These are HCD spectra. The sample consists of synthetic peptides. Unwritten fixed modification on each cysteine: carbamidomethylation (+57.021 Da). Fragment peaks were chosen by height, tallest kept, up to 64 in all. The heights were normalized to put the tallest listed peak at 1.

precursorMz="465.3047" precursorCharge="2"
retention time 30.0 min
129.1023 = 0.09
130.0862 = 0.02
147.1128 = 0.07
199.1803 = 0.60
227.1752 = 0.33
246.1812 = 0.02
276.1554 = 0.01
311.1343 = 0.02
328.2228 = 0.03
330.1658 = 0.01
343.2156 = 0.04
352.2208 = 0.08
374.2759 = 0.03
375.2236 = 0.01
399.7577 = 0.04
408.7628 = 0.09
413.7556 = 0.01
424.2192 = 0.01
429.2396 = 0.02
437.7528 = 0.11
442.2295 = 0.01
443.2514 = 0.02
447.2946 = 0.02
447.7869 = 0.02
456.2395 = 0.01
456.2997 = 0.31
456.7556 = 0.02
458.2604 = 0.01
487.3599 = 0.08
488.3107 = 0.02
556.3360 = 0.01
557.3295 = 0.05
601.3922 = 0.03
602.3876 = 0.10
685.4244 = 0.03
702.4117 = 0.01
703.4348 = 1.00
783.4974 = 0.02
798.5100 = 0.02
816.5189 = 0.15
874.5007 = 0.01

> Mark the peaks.
703.4348 y6, 199.1803 a2, 227.1752 b2, 456.2997 precursor-H2O^2, 816.5189 y7, 602.3876 y5, 408.7628 y7^2, 129.1023 y1-H2O, 487.3599 y4, 352.2208 y6^2, 147.1128 y1, 399.7577 y7-H2O^2, 343.2156 y6-H2O^2, 328.2228 b3, 685.4244 y6-H2O, 374.2759 y3, 130.0862 y1-NH3, 443.2514 b4, 783.4974 b7, 798.5100 y7-H2O, 246.1812 y2, 330.1658 LTD internal, 458.2604 TDIK internal, 556.3360 b5

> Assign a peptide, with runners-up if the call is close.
{"LLTDIKVK": "high"}